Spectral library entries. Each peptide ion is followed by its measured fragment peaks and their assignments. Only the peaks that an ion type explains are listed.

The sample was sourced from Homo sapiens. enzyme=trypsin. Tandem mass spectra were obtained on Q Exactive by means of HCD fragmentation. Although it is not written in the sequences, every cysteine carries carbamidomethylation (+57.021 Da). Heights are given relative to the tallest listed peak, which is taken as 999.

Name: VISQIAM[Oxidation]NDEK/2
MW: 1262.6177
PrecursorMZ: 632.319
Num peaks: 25
101.071 33 immonium Q
129.102 107 y1-H2O
130.086 28 y1-NH3
147.113 141 y1
185.164 999 a2
213.159 469 b2
276.156 69 y2
300.190 30 b3
329.181 101 internal ISQ
410.239 30 b4-H2O
428.248 82 b4
505.222 60 y4
526.233 42 y9²⁺
541.334 47 b5
623.301 48 prec-H2O²⁺
652.262 103 y5
659.300 109 y6-CH4SO
723.295 453 y6
772.377 61 y7-CH4SO
836.378 361 y7
964.426 56 y8
987.470 161 y9-CH4SO
1034.433 58 y9-NH3
1051.469 731 y9
1164.558 27 y10
Posterior probability: 0.99

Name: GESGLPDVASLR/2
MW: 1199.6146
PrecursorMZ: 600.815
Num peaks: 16
159.077 92 a2
175.119 30 y1
187.071 90 b2
258.145 45 internal SGL
313.118 36 b4-H2O
331.123 29 b4
379.213 212 y7²⁺
416.215 230 a5
426.200 93 b5-H2O
444.209 174 b5
545.342 98 y5
660.365 34 y6
757.420 999 y7
870.497 32 y8
927.531 30 y9
1014.555 103 y10
Posterior probability: 0.99

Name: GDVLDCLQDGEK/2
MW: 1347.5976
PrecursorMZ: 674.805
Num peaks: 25
101.071 77 immonium Q
129.102 191 y1-H2O
130.086 97 y1-NH3
133.042 77 immonium C(cam)
147.112 315 y1
173.055 33 b2
185.164 87 internal VL-CO
201.123 99 internal LD-CO
213.159 121 internal VL
229.117 76 internal LD
244.128 136 a3
272.123 874 b3
333.177 184 y3
357.212 108 a4
385.206 104 b4
389.147 36 internal LDC
448.200 182 y4
500.234 70 b5
539.247 119 y9²⁺
576.257 184 y5
660.261 34 b6
689.345 185 y6
849.368 312 y7
964.399 999 y8
1077.481 431 y9
Posterior probability: 0.99